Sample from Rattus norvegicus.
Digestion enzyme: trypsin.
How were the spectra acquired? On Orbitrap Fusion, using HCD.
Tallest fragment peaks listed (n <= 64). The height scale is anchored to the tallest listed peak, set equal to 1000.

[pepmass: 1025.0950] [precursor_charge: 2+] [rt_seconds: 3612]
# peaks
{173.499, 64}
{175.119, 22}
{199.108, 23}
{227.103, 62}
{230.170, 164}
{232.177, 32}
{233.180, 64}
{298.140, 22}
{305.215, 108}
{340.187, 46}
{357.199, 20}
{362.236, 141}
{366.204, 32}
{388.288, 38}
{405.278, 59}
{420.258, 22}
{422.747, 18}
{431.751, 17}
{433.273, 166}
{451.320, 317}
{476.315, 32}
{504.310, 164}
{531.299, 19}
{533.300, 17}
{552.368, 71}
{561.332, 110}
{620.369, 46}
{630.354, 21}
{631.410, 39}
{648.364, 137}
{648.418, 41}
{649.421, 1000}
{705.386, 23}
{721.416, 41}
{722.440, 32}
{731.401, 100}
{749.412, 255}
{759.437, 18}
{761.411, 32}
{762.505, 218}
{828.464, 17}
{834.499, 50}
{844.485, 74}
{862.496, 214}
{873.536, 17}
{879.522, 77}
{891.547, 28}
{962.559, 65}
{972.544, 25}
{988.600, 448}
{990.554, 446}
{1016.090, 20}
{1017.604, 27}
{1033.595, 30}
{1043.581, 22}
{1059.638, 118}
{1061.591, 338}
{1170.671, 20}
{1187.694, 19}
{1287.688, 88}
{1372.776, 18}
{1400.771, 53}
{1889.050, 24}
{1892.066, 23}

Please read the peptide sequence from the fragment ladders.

Precursor m/z 1025.0950, charge 2+, neutral mass 2048.175 Da.

y series from the C-terminal end, starting value H2O + H+ (19.018):
y1 451.320: +432.302 = K(+304.21)
y2 552.368: +101.048 = T
y3 649.421: +97.053 = P
y4 762.505: +113.084 = L/I
y5 891.547: +129.042 = E
y6 988.600: +97.053 = P
y7 1059.638: +71.038 = A
y8 1187.694: +128.056 = Q
From the final y ion to the full peptide (MH+): 861.49 = a stretch of undetermined residues

b series from the N-terminal end, starting value H+ (1.007):
b1 362.236: +361.229 = G with the terminal +304.21
b2 433.273: +71.037 = A
b3 504.310: +71.037 = A
b4 561.332: +57.022 = G
b5 648.364: +87.032 = S
b6 749.412: +101.048 = T
b7 862.496: +113.084 = L/I
b8 990.554: +128.058 = Q
b9 1061.591: +71.037 = A
b11 1287.688: +226.097 = a gap that could be E + P
b12 1400.771: +113.083 = L/I
Interval from the last b ion to the full peptide (MH+ less H2O): 630.40 = a stretch of undetermined residues

The peptide that matches is (tmtpro)-GAAGSTLQAPELPTK(tmtpro), with a calculated mass of 2048.176 Da. The ladders do not distinguish L from I.

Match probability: 0.99
Assignments:
  451.320 y1
  552.368 y2
  649.421 y3
  762.505 y4
  891.547 y5
  988.600 y6
  1059.638 y7
  1187.694 y8
  844.485 y14^2
  362.236 b1
  433.273 b2
  504.310 b3
  561.332 b4
  648.364 b5
  749.412 b6
  862.496 b7
  990.554 b8
  1061.591 b9
  1287.688 b11
  1400.771 b12
  631.410 y3-18
  873.536 y5-18
  1170.671 y8-17
  630.354 b5-18
  731.401 b6-18
  972.544 b8-18
  1043.581 b9-18
  405.278 a2
  476.315 a3
  620.369 a5
  721.416 a6
  834.499 a7
  962.559 a8
  1033.595 a9
  1372.776 a12
  1016.090 precursor-18^2
  199.108 internal PT
  227.103 internal PE
  298.140 internal APE
  340.187 internal PEL
  305.215 whole tag